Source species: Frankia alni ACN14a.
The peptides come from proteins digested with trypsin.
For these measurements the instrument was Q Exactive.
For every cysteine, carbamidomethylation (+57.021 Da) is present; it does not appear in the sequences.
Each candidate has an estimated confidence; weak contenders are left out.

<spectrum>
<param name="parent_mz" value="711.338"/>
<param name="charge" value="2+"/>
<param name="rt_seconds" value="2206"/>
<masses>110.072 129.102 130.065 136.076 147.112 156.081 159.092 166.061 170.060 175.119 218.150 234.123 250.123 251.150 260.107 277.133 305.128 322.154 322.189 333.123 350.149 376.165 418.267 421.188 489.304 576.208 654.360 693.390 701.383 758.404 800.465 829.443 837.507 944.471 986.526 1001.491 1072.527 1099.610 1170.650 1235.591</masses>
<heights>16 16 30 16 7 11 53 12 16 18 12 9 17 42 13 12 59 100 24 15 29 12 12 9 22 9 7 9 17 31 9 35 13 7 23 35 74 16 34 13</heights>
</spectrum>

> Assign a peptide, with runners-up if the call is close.
WYAGDAGPDASIAK - almost certain

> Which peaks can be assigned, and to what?
* 129.102 = y(1)-H2O+
* 136.076 = imm Y
* 147.112 = y(1)+
* 159.092 = imm W
* 218.150 = y(2)+
* 322.154 = a(2)+
* 350.149 = b(2)+
* 418.267 = y(4)+
* 421.188 = b(3)+
* 489.304 = y(5)+
* 701.383 = y(7)+
* 758.404 = y(8)+
* 829.443 = y(9)+
* 944.471 = y(10)+
* 1001.491 = y(11)+
* 1072.527 = y(12)+
* 1235.591 = y(13)+

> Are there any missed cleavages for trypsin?
Missed cleavages: none.

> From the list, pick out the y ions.
y1, y2, y4, y5, y7, y8, y9, y10, y11, y12 and y13.

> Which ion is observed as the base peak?
At m/z 322.154 the ion is a(2)+, which denotes the first 2 residues (WY), charge 1+, minus CO.

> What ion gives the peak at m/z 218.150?
The peak at m/z 218.150 is the ion y(2)+, which here means the last 2 residues (AK), charge 1+.